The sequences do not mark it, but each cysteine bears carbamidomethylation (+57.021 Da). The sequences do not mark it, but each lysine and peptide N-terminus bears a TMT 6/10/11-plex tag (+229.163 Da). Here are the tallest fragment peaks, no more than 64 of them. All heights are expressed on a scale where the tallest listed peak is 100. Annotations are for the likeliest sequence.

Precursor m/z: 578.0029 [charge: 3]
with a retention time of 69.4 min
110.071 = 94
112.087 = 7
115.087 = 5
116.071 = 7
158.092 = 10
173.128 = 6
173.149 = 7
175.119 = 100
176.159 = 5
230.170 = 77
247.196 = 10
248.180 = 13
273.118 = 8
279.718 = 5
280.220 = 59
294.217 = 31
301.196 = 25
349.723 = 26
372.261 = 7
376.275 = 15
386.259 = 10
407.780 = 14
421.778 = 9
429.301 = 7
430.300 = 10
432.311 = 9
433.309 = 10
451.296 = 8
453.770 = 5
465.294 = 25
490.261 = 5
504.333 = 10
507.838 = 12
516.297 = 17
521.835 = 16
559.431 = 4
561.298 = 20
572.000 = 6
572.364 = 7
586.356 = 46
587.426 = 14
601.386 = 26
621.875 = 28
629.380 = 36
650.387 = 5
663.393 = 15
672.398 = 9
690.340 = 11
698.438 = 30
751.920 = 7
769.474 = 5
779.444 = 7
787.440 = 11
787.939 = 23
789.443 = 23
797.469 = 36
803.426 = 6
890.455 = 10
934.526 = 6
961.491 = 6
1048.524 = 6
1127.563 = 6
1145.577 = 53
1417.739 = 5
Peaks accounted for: y1 = 175.119; y4 = 490.261; y5 = 561.298; y6 = 690.340; y7 = 803.426; y8 = 890.455; y9 = 961.491; y10 = 1048.524; y11 = 1145.577; b1 = 587.426; b1²⁺ = 294.217; b3²⁺ = 386.259; b4²⁺ = 421.778; b5²⁺ = 465.294; b6²⁺ = 521.835; b7²⁺ = 586.356; b8²⁺ = 621.875; b9²⁺ = 672.398; b11²⁺ = 779.444; y1-NH3 = 158.092; y2-NH3 = 273.118; y11-H2O = 1127.563; b9-H2O²⁺ = 663.393; a1 = 559.431; prec-H2O³⁺ = 572.000; imm(R-NH3) = 112.087; whole tag = 230.170
Peptide call: KPSASLEATVDR
Certainty: very strong, 99%
Mods: only the fixed ones
Formula: C69[13C]8H132N18[15N]2O24
Mass error: -3.7 ppm
Explained intensity: 47%
Species: Mus musculus
Precursor neutral mass: 1730.987 Da
Order not shown by the fragments: V10-D11
Looks chimeric with: QSALPAHVPPQK, charge 3, m/z 577.68; its peaks: y1 = 376.275; y2 = 504.333; b3 = 516.297; y3 = 601.386; b4 = 629.380; y4 = 698.438; b6 = 797.469; b7 = 934.526

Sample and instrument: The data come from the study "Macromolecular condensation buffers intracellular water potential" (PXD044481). Derived from Mus musculus. Sample conditions: material: primary lung fibroblasts; tmt channels: control, hypoosmotic, hyperosmotic, low temperature, high temperature (duplicates) mixed in one run. The protease here was trypsin. The spectra come from Q Exactive, and fragmentation was by HCD.